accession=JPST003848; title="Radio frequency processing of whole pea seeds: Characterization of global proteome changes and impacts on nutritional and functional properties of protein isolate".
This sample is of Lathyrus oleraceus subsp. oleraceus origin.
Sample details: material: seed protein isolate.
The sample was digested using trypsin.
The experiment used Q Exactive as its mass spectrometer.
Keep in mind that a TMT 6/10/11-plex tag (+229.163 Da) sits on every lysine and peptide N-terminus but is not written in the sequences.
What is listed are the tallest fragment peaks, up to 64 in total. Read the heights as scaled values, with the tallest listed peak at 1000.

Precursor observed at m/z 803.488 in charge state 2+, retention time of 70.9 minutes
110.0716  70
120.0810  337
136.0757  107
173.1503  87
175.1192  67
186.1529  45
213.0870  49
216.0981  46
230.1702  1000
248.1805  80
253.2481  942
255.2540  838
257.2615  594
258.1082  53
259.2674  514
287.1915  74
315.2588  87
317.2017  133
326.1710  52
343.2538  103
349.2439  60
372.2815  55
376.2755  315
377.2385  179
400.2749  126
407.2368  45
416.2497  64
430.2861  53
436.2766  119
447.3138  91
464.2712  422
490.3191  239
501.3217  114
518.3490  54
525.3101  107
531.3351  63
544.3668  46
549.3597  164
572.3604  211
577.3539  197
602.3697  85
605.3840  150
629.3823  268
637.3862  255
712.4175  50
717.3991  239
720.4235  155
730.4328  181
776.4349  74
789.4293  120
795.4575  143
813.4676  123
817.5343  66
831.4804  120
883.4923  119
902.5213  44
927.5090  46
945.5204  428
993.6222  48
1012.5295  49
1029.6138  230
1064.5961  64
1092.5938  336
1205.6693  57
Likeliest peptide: SFIPDLVSAAK
Probability correct: 99%
Next best: none in contention
Elemental formula: C69[13C]8H126N14[15N]2O20; Calculated monoisotopic mass: 1604.9543 Da; Matched intensity: 32%; Observed mass: 1604.961 Da; Order not shown by the fragments: P4-D5
Interpreted peaks:
110.0716  70 = ?
120.0810  337 = imm(F)
136.0757  107 = ?
173.1503  87 = ?
175.1192  67 = ?
186.1529  45 = ?
213.0870  49 = ?
216.0981  46 = ?
230.1702  1000 = intact tag
248.1805  80 = ?
253.2481  942 = ?
255.2540  838 = ?
257.2615  594 = ?
258.1082  53 = ?
259.2674  514 = ?
287.1915  74 = ?
315.2588  87 = ?
317.2017  133 = b1
326.1710  52 = int. IPD
343.2538  103 = ?
349.2439  60 = ?
372.2815  55 = ?
376.2755  315 = y1
377.2385  179 = ?
400.2749  126 = ?
407.2368  45 = ?
416.2497  64 = ?
430.2861  53 = y2-NH3
436.2766  119 = a2
447.3138  91 = y2
464.2712  422 = b2
490.3191  239 = ?
501.3217  114 = y3-NH3
518.3490  54 = y3
525.3101  107 = ?
531.3351  63 = ?
544.3668  46 = ?
549.3597  164 = a3
572.3604  211 = ?
577.3539  197 = b3
602.3697  85 = ?
605.3840  150 = y4
629.3823  268 = ?
637.3862  255 = ?
712.4175  50 = ?
717.3991  239 = ?
720.4235  155 = ?
730.4328  181 = ?
776.4349  74 = ?
789.4293  120 = b5
795.4575  143 = ?
813.4676  123 = ?
817.5343  66 = y6
831.4804  120 = ?
883.4923  119 = ?
902.5213  44 = b6
927.5090  46 = ?
945.5204  428 = ?
993.6222  48 = ?
1012.5295  49 = ?
1029.6138  230 = y8
1064.5961  64 = ?
1092.5938  336 = ?
1205.6693  57 = ?
Another precursor seems to contribute: GITAGTTNFLQEYM(+15.99)FNK, charge 3, m/z 803.76; its peaks: b2 400.2749, y2 490.3191, b4 572.3604, b5 629.3823, y3 637.3862, b6 730.4328, b7 831.4804, b8 945.5204, b9 1092.5938, b10 1205.6693